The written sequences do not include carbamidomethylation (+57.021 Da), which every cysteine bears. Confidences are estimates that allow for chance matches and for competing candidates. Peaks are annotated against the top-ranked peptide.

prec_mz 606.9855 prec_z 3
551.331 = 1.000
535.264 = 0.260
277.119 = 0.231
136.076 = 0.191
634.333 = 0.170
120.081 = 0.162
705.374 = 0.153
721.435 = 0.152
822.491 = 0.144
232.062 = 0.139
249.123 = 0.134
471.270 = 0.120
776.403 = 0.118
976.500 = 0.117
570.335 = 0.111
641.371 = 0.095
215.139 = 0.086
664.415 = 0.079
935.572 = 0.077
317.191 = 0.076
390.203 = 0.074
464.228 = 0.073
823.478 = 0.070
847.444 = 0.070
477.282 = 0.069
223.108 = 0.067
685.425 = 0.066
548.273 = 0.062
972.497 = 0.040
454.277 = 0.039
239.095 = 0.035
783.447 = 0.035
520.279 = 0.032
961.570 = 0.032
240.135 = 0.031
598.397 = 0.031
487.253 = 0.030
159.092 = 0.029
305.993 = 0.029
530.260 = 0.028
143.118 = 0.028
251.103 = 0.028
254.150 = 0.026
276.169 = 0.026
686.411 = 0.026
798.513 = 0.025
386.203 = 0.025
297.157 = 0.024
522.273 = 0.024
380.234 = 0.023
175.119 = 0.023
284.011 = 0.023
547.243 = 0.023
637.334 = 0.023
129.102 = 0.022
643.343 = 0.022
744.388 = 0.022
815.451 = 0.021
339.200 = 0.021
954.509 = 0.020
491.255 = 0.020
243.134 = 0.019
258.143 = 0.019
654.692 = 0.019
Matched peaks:
535.26	y5
634.33	y6
705.37	y7
471.27	y5-CH4SO
776.40	y8
976.50	y10
570.34	y6-CH4SO
641.37	y7-CH4SO
317.19	y3
464.23	y4
847.44	y9
972.50	b11
783.45	y9-CH4SO
240.14	b3-H2O
487.25	b6
386.20	b5
297.16	b4-H2O
175.12	y1
744.39	b9
258.14	b3
Possible identities: {"ASVGATSGLVEAAAVAM[+15.9949]AAR": "99%"}
Elemental formula: C75H131N23O27S | Precursor error: +2.3 ppm | Share of listed intensity explained: 32% | Bond coverage: 13 of 19 | From protein: Zinc finger and BTB domain-containing protein 12 (ZBTB12, Q9Y330) | Protein positions: 286-305 | Species: Homo sapiens | Order taken from the database: A1-V3, G4-A5, S7-L9

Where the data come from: Taxonomy: Homo sapiens. Enzyme used for proteolysis: trypsin. Fragmented using HCD.